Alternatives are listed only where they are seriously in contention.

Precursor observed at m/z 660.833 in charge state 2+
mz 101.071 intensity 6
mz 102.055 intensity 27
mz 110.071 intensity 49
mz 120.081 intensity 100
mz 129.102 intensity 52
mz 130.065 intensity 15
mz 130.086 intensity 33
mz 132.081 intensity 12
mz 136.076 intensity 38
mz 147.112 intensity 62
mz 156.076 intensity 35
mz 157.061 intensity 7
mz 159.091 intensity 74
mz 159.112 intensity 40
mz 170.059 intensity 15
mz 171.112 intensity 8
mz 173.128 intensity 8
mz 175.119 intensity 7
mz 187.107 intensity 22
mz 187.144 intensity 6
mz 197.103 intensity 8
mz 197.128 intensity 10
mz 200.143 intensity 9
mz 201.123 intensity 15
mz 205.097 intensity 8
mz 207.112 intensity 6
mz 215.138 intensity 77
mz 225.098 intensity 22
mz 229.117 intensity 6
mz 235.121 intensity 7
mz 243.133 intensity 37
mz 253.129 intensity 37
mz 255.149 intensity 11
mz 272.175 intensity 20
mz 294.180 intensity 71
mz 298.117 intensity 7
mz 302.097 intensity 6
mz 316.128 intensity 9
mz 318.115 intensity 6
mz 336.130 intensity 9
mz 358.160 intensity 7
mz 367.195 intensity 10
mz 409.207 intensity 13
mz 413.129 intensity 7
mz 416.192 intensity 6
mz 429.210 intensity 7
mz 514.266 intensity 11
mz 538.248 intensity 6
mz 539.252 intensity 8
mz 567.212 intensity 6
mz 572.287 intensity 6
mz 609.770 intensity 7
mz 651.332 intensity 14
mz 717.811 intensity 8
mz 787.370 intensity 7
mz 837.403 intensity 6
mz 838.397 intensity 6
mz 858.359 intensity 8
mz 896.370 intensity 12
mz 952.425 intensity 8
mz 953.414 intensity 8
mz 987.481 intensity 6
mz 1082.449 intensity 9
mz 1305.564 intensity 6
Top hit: SVFSLTNGVYPH - 85%; alternatively another sequence or form - 15%
Mods: none; Elemental formula: C61H89N15O18; Bonds covered: 7 of 11; Peptide ends: one end was not made by the enzyme
Ion assignments: 156.076 [y1]; 253.129 [y2]; 416.192 [y3]; 572.287 [y5]; 787.370 [y7]; 987.481 [y9]; 187.107 [b2]; 159.112 [a2]; 110.071 [immonium H]; 120.081 [immonium F]; 136.076 [immonium Y]

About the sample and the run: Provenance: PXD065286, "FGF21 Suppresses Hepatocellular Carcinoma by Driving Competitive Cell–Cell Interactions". The sample originates from Canis lupus familiaris. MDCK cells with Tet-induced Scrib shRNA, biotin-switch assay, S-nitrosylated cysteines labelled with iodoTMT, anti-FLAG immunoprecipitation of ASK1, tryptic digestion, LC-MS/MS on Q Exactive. Conditions of this sample: strain: MDCK; material: cells; genotype: FLAG-tagged ASK1 stable expression with tetracycline-inducible Scrib shRNA; extract: biotin switch, anti-FLAG immunoprecipitation of ASK1, trypsin digest. The protease here was trypsin. Acquisition instrument: Q Exactive.